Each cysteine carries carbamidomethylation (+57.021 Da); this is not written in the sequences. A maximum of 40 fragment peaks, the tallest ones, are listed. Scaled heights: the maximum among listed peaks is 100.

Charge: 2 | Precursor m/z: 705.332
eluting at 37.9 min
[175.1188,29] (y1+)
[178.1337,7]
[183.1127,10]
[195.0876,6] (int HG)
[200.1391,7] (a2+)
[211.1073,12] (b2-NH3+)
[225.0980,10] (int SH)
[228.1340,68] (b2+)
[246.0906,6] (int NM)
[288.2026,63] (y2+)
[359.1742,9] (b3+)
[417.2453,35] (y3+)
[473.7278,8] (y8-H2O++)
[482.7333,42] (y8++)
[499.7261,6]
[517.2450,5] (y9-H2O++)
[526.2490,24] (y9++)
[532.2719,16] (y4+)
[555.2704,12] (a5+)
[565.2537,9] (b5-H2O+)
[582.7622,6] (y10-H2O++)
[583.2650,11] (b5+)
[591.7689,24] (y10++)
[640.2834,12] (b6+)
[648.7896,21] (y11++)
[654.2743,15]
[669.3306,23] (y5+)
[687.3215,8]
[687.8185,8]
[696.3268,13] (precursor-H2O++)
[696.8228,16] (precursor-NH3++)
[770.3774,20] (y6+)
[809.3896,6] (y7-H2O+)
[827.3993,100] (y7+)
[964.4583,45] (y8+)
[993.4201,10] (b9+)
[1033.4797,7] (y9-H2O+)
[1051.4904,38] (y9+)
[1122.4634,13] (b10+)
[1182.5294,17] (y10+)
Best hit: LNMSHGTHDEIR (prob. 99%)
Molecular formula: C57H92N20O20S
Bond coverage: 11 of 11
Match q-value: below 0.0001
Species: Ruegeria pomeroyi
Measured neutral mass: 1408.649 Da
Order taken from the database: none

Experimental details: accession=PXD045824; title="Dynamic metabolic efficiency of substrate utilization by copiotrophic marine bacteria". Organisms in this study: Alteromonas macleodii and Ruegeria pomeroyi DSS-3. Protease used: trypsin. Tandem mass spectra were obtained on Orbitrap Fusion.